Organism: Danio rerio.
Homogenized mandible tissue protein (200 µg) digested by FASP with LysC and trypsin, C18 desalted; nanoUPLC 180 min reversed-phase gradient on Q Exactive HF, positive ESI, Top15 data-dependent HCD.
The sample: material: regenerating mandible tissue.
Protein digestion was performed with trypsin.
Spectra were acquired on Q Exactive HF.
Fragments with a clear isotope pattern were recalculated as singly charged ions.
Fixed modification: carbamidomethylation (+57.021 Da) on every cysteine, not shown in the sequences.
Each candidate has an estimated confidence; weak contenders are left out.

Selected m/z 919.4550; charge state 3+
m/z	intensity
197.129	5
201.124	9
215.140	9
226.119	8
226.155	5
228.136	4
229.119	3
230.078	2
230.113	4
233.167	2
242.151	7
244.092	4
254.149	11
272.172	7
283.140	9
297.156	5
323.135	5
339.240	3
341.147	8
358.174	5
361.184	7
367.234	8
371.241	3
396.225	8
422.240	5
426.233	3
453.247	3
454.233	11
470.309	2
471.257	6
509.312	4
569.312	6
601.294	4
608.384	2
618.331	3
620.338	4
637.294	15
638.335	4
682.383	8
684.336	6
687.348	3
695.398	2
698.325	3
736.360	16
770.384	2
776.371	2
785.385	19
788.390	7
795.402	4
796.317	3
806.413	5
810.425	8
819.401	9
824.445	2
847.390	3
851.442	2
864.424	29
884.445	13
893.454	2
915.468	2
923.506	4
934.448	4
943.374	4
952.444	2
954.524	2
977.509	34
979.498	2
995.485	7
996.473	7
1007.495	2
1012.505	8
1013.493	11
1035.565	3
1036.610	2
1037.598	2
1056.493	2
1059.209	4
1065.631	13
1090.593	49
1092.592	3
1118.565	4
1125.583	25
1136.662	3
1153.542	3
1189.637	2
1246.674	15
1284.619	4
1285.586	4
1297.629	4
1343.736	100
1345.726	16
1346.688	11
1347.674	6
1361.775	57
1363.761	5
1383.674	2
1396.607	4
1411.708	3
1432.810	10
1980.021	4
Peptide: QTQIFSTYSDNQPGVLIQVFEGER [99%]
Modifications: none | Calculated mass: 2755.3453 Da | Error: -0.8 ppm | Bond coverage: 16 of 23 | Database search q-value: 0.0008 | Species: Danio rerio | Residues the ladder does not order: Q1-T2, S6-T7, Y8-S9, D10-N11, F20-E21, G22-R24
Identified fragments:
| m/z | ion |
|---|---|
| 226.119 | int. QP |
| 228.136 | int. QV |
| 230.078 | int. DN |
| 230.113 | b2 |
| 242.151 | int. QI |
| 254.149 | int. PGV |
| 283.140 | int. QPG |
| 341.147 | b3-17 |
| 358.174 | b3 |
| 361.184 | y3 |
| 367.234 | int. PGVL |
| 453.247 | b4-18 |
| 454.233 | b4-17 |
| 471.257 | b4 |
| 601.294 | b5-17 |
| 618.331 | b5 |
| 637.294 | y5 |
| 687.348 | b6-18 |
| 736.360 | y6 |
| 788.390 | b7-18 |
| 806.413 | b7 |
| 847.390 | y7-17 |
| 864.424 | y7 |
| 952.444 | b8-17 |
| 977.509 | y8 |
| 1056.493 | b9 |
| 1090.593 | y9 |
| 1189.637 | y10 |
| 1246.674 | y11 |
| 1285.586 | b11 |
| 1343.736 | y12 |
| 1396.607 | b12-17 |